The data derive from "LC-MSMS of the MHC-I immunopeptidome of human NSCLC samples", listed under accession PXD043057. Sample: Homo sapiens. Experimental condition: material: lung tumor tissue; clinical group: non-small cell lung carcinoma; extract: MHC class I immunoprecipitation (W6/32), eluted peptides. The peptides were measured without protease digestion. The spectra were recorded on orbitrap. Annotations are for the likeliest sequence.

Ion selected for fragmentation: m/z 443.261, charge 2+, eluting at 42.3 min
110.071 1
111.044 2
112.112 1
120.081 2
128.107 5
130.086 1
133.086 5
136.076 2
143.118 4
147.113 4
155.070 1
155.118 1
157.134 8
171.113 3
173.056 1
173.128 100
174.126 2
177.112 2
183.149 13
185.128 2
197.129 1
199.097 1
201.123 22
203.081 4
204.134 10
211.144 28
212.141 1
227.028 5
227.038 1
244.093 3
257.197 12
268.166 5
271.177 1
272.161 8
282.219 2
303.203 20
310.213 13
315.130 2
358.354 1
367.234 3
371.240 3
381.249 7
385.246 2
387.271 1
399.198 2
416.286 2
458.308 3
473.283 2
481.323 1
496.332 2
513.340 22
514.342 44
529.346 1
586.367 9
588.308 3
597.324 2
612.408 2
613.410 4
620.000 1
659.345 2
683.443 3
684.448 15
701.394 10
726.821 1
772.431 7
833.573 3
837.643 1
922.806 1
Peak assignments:
m/z 387.271: y3 +VRL
m/z 458.308: y4 +A
m/z 529.346: y5 +A
m/z 586.367: y6 +G
m/z 701.394: y7 +D
m/z 772.431: y8 +A
m/z 185.128: b2 +LA
m/z 271.177: y2-NH3
m/z 157.134: a2
m/z 272.161: a3
Match: LADGAAVRL, 90%
PTMs: none; Elemental formula: C38H68N12O12; Share of listed intensity explained: 11%; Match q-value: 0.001; Source protein: Interleukin-17 receptor A (IL17RA, Q96F46); Position in protein: 686-694; Organism: Homo sapiens; Precursor neutral mass: 884.507 Da
Probably co-isolated: TVAVPLVGK, charge 2, m/z 442.28; its peaks: y1 147.113, b2 201.123, y2 204.134, y3 303.203, y4 416.286, y5 513.340, y6 612.408, y7 683.443